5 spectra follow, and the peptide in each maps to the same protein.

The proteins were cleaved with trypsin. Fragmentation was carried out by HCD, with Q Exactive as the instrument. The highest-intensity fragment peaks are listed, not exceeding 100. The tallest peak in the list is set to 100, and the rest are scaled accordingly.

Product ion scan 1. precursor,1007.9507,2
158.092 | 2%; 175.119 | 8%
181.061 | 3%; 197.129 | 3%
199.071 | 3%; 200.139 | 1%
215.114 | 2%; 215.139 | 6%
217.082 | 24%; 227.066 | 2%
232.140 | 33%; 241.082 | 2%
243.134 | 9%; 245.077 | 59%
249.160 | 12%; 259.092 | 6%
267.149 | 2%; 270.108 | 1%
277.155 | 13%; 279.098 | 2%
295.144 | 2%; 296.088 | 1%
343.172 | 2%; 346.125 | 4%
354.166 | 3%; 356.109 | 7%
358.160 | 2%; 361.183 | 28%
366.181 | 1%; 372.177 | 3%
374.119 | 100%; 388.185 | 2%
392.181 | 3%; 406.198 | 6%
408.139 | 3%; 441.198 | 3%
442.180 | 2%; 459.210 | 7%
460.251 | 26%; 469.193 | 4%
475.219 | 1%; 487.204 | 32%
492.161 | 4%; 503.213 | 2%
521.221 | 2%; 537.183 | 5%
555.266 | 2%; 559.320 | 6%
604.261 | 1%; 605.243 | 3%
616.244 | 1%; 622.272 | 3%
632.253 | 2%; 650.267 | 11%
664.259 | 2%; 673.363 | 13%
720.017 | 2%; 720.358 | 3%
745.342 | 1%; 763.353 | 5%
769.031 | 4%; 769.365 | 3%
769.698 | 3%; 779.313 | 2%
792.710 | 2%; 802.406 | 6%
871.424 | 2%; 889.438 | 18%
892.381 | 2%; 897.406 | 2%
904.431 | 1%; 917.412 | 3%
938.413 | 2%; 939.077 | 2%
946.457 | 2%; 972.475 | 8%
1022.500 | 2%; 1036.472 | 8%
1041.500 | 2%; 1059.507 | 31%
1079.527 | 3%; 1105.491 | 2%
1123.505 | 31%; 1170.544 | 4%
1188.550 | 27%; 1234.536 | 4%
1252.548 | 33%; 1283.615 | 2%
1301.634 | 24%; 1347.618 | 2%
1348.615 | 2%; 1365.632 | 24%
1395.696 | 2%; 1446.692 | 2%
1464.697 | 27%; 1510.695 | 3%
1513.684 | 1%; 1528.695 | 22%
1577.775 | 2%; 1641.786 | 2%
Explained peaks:
y1 175.119
y2 232.140
y3 361.183
y4 460.251
y5 559.320
y6 673.363
y7 802.406
y8 889.438
y9 1036.472
y10 1123.505
y11 1252.548
y12 1365.632
y13 1528.695
y14 1641.786
b2 245.077
b3 374.119
b4 487.204
b5 650.267
b6 763.353
y1-NH3 158.092
y2-NH3 215.114
y3-H2O 343.172
y8-H2O 871.424
y9-CH4SO 972.475
y10-CH4SO 1059.507
y10-H2O 1105.491
y11-CH4SO 1188.550
y11-H2O 1234.536
y12-CH4SO 1301.634
y12-H2O 1347.618
y12-NH3 1348.615
y13-CH4SO 1464.697
y13-H2O 1510.695
y14-CH4SO 1577.775
b2-H2O 227.066
b3-H2O 356.109
b4-H2O 469.193
b5-H2O 632.253
b6-H2O 745.342
a2 217.082
a3 346.125
a4 459.210
a5 622.272
EI-CO internal 215.139
EE-H2O internal 241.082
EI internal 243.134
IY-CO internal 249.160
EE internal 259.092
IY internal 277.155
EEI-H2O internal 354.166
EEI internal 372.177
EIY-H2O internal 388.185
EIY internal 406.198
Peptide: DEEIYLESM(ox)SENVVEGR
Posterior probability: 0.99
Lower-ranked matches: none found

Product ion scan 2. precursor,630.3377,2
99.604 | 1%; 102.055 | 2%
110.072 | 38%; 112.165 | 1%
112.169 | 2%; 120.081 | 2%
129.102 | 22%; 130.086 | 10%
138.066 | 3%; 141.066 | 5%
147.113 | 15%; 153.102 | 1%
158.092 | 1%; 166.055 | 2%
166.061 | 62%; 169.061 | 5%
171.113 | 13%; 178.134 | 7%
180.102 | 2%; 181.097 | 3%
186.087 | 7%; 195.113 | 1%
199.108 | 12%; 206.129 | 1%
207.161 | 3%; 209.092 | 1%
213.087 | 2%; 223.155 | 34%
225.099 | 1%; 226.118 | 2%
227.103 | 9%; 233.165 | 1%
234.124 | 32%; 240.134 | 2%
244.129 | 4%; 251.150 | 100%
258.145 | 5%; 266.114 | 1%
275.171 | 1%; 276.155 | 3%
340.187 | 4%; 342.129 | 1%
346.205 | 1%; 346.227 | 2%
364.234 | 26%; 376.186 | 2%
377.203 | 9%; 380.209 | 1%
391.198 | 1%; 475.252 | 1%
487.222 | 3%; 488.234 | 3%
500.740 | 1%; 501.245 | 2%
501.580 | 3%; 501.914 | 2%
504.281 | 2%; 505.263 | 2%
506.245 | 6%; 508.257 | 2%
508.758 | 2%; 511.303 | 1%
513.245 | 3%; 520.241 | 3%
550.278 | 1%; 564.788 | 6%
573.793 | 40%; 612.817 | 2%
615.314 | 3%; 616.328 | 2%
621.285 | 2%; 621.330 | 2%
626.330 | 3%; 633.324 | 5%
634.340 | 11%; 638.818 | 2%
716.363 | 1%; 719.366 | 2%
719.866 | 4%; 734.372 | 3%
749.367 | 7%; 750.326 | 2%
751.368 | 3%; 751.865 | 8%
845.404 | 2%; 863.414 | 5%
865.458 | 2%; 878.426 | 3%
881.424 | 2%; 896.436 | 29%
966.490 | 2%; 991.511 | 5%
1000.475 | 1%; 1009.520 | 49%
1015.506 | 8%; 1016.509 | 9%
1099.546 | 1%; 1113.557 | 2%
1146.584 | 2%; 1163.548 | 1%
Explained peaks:
y1 147.113
y2 276.155
y3 377.203
y4 506.245
y5 634.340
y6 749.367
y7 896.436
y8 1009.520
y8++ 505.263
y9 1146.584
y9++ 573.793
b2 251.150
b3 364.234
b4 511.303
b5 626.330
b9 1113.557
y1-H2O 129.102
y1-NH3 130.086
y2-H2O 258.145
y4-H2O 488.234
y5-H2O 616.328
y7-H2O 878.426
y8-H2O 991.511
y9-H2O++ 564.788
b3-H2O 346.227
b7-H2O 865.458
a2 223.155
prec-H2O++ 621.330
DK internal 244.129
LFD internal 376.186
FDK internal 391.198
LFDK internal 504.281
HLFD internal 513.245
FDKE internal 520.241
imm E 102.055
imm H 110.072
imm F 120.081
Peptide: IHLFDKETEK
Posterior probability: 0.99
Lower-ranked matches: none found

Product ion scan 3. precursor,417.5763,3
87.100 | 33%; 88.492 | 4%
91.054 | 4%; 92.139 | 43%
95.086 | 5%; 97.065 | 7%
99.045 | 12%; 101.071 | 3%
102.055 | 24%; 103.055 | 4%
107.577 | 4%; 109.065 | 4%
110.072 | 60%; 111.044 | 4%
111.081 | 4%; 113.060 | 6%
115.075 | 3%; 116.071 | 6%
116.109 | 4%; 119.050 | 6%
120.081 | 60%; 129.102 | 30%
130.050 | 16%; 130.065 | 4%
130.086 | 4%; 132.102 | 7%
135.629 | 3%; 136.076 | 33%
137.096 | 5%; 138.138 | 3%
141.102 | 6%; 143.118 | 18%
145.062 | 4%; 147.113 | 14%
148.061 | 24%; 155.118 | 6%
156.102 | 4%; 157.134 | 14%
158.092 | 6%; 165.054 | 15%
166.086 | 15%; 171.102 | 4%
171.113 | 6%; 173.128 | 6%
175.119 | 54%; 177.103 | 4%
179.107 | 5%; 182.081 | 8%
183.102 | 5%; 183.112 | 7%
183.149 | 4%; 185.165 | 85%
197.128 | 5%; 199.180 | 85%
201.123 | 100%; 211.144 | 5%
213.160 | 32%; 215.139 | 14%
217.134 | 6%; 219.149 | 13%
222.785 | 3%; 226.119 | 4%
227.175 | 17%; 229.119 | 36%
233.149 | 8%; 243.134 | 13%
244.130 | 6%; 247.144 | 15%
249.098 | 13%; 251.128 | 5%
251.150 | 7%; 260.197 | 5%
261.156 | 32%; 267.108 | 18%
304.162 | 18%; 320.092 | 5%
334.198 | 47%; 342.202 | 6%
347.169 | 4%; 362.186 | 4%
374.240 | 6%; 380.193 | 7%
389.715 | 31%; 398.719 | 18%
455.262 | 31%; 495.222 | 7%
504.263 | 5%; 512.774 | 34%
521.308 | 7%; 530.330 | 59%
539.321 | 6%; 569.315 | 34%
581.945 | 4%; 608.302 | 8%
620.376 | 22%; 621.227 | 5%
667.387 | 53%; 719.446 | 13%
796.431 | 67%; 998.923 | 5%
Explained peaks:
y1 175.119
y2 304.162
y4 530.330
y5 667.387
y5++ 334.198
y6 796.431
y6++ 398.719
y7++ 455.262
y8++ 512.774
y9++ 569.315
b2 227.175
b3 342.202
y1-NH3 158.092
y6-H2O++ 389.715
y8-NH3++ 504.263
a2 199.180
IEH internal 380.193
DIEH internal 495.222
imm E 102.055
imm H 110.072
Peptide: ILDIEHLLER
Posterior probability: 0.99
Lower-ranked matches: none found

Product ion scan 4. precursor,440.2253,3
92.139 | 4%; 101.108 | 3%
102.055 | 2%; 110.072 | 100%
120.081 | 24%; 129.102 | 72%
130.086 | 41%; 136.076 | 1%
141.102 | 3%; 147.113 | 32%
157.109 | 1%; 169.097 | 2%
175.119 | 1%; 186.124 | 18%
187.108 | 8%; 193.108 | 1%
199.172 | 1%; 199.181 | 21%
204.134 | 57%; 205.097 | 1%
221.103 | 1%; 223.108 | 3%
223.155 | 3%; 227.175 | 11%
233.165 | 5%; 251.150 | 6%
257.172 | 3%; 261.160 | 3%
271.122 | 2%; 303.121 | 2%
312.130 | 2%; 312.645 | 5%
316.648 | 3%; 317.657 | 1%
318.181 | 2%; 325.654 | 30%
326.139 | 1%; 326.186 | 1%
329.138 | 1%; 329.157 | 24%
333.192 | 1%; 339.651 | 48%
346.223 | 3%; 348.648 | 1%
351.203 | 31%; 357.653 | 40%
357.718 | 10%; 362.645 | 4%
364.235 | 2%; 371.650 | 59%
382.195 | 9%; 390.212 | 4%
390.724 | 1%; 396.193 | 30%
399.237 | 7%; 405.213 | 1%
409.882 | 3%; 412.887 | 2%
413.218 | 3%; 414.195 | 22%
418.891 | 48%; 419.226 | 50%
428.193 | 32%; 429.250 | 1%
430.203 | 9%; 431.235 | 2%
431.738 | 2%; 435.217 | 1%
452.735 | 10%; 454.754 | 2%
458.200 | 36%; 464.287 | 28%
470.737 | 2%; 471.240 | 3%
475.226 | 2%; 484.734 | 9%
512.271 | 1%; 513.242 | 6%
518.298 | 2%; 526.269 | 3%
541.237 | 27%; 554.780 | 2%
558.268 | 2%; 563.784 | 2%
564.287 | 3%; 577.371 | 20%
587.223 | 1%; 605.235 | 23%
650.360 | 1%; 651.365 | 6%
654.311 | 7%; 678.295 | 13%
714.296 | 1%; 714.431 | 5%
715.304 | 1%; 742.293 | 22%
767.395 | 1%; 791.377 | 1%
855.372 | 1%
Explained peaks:
y1 147.113
y2 204.134
y3 351.203
y4 464.287
y5 577.371
y6 714.431
y6++ 357.718
y7++ 431.235
b3 329.157
b4 458.200
b5 605.235
b5++ 303.121
b6 742.293
b6++ 371.650
b7 855.372
b7++ 428.193
b8++ 484.734
b9++ 558.268
y1-H2O 129.102
y1-NH3 130.086
y2-H2O 186.124
y2-NH3 187.108
y3-H2O 333.192
y7-CH4SO++ 399.237
b3-NH3 312.130
b5-CH4SO 541.237
b5-H2O 587.223
b6-CH4SO 678.295
b6-H2O++ 362.645
b7-CH4SO 791.377
a4 430.203
a6 714.296
prec-CH4SO+++ 418.891
LL-CO internal 199.181
FG internal 205.097
HL-CO internal 223.155
LL internal 227.175
LF-CO internal 233.165
HL internal 251.150
LF internal 261.160
LFG internal 318.181
HLL internal 364.235
imm K 101.108
imm E 102.055
imm H 110.072
imm F 120.081
prec-CH4SO+++ M+1 419.226
Peptide: RGDEM(ox)HLLFGK
Posterior probability: 0.99
Lower-ranked matches: none found

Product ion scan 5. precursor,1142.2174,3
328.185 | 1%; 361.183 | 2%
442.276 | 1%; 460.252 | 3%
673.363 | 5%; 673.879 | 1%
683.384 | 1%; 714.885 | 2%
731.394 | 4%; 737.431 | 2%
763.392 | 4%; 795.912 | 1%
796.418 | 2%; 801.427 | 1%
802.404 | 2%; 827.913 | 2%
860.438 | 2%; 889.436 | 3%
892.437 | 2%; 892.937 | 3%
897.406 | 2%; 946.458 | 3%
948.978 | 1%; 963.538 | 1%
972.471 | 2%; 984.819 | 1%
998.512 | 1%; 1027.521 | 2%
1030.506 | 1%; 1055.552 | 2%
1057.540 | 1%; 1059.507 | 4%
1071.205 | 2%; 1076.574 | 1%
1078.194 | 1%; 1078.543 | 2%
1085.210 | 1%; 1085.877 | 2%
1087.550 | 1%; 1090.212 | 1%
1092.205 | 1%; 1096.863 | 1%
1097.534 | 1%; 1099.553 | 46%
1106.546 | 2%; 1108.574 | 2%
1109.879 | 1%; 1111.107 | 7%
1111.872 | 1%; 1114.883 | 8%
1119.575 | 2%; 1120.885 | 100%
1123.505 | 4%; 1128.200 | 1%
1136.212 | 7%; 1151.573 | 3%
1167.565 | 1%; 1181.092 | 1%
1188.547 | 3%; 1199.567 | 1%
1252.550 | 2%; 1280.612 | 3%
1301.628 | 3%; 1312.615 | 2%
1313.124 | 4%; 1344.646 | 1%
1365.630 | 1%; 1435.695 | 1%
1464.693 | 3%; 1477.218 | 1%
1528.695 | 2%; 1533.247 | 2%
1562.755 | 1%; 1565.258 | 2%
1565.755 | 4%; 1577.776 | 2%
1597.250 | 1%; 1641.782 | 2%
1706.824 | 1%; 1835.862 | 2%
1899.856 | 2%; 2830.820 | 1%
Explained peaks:
y3 361.183
y4 460.252
y6 673.363
y7 802.404
y8 889.436
y10 1123.505
y11 1252.550
y12 1365.630
y13 1528.695
y14 1641.782
y16 1899.856
y20++ 1199.567
y22++ 1312.615
b3 328.185
b7 801.427
b9 1027.521
b13++ 763.392
b14++ 827.913
b15++ 892.437
b16++ 948.978
b17++ 1030.506
b19++ 1151.573
b27++ 1597.250
y9-CH4SO 972.471
y10-CH4SO 1059.507
y11-CH4SO 1188.547
y12-CH4SO 1301.628
y13-CH4SO 1464.693
y14-CH4SO 1577.776
y15-CH4SO 1706.824
y16-CH4SO 1835.862
y20-CH4SO++ 1167.565
y22-CH4SO++ 1280.612
b7-CH4SO 737.431
b18-NH3++ 1078.543
prec-CH4SO+++ 1120.885
prec-H2O+++ 1136.212
b15++ M+1 892.937
y22++ M+1 1313.124
Peptide: EVVM(ox)GIRPENIRDEEIYLESM(ox)SENVVEGR
Posterior probability: 0.99
Lower-ranked matches: none found

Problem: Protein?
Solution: ABC transporter related protein (Cthe_1862, A3DGK4, Acetivibrio thermocellus).

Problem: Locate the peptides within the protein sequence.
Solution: ILDIEHLLER (121-130), RGDEMHLLFGK (250-260), EVVMGIRPENIRDEEIYLESMSENVVEGR (282-310), DEEIYLESMSENVVEGR (294-310), IHLFDKETEK (357-366).

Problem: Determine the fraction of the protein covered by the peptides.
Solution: The protein has 370 residues and they cover 60 of them (16%).